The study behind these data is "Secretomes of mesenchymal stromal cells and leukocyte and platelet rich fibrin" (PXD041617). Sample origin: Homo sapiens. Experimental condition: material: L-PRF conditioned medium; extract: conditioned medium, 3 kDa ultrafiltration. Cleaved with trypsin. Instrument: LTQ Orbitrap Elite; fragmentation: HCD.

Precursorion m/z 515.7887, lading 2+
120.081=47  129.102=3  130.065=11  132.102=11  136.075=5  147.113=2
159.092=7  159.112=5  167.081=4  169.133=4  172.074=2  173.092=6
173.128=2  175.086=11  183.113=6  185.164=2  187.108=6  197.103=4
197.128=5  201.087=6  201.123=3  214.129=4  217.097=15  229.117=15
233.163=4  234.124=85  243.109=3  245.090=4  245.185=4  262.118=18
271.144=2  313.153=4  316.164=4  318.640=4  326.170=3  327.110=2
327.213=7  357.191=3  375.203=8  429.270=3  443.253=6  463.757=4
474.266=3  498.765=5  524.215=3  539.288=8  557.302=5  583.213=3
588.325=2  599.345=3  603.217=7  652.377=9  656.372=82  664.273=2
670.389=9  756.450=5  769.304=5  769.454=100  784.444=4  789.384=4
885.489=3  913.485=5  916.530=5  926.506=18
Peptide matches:
#1 NFLGRPVEV - 0.99
Modified residues: none
Molecular formula: C47H75N13O13
Error: +2.1 ppm
Matched intensity: 65%
From protein: Complement C5 (C5, P01031)
Precursor neutral mass: 1029.563 Da
Cleavage: one end was not made by the enzyme
Peak assignments:
imm F: 120.081
int(PV-CO): 169.133
int(PV): 197.128
int(GR): 214.129
y2-H2O: 229.117
a2: 234.124
b2-NH3: 245.090
b2: 262.118
int(PVE): 326.170
int(LGR): 327.213
b3-H2O: 357.191
b3: 375.203
y4: 443.253
b5: 588.325
y5: 599.345
y6: 656.372
a7: 756.450
y7: 769.454
b7: 784.444
a8: 885.489
b8: 913.485
y8: 916.530